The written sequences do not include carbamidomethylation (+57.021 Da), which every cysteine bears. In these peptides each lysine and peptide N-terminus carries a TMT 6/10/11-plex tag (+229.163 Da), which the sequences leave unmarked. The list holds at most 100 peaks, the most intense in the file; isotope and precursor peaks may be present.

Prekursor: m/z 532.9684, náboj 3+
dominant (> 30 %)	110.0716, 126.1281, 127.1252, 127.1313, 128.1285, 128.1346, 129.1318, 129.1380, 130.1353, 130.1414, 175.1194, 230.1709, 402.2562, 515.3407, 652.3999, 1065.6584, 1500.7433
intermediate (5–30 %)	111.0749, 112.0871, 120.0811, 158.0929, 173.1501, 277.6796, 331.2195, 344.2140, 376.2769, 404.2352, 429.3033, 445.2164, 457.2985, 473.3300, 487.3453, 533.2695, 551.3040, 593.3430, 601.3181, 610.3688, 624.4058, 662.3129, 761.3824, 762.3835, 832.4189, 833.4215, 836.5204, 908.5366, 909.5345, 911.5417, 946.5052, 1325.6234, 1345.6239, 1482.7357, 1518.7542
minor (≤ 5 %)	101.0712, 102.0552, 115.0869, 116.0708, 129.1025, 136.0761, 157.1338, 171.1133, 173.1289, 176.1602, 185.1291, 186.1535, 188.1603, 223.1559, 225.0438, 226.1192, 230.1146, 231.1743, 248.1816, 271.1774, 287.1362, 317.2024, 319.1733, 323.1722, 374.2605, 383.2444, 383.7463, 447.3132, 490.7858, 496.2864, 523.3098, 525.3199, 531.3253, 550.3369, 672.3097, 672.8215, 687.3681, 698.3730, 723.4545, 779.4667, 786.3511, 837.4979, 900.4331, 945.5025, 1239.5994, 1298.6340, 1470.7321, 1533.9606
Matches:
1) TALHLAVETQER, probability 0.99
Modified residues: only the fixed ones
Calculated mass: 1595.8834 Da
Explained intensity: 62%
Source protein: NF-kappa-B inhibitor epsilon (NFKBIE, O00221)
Residues whose order the peaks leave open: E8-E11
Fragment ions:
175.1194 → y1
662.3129 → y5
761.3824 → y6
832.4189 → y7
945.5025 → y8
331.2195 → b1
402.2562 → b2
515.3407 → b3
652.3999 → b4
383.2444 → b5²⁺
836.5204 → b6
158.0929 → y1-NH3
287.1362 → y2-NH3
374.2605 → a2
487.3453 → a3
624.4058 → a4
101.0712 → imm(Q)
102.0552 → imm(E)
110.0716 → imm(H)
112.0871 → imm(R-NH3)
230.1709 → tag ion
126.1281 → tag reporter
127.1252 → tag reporter
127.1313 → tag reporter
128.1285 → tag reporter
128.1346 → tag reporter
129.1318 → tag reporter
129.1380 → tag reporter
130.1353 → tag reporter
130.1414 → tag reporter
111.0749 → imm(H)+i
231.1743 → tag ion+i
383.7463 → b5²⁺+i

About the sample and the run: Species sampled: Homo sapiens. Recorded for this sample: strain: iPSC line with NKX2-1 GFP and SFTPC tdTomato reporters; material: iPSC-derived alveolar epithelial type 2 cells; genotype: doxycycline-inducible KRAS G12D in AAVS1; extract: whole proteome; tmt mix: doxycycline vs vehicle. Digestion enzyme: trypsin. The data come from Q Exactive HF-X. Peaks come from MaxQuant's processed lists, in which most multiply charged fragments are given as 1+.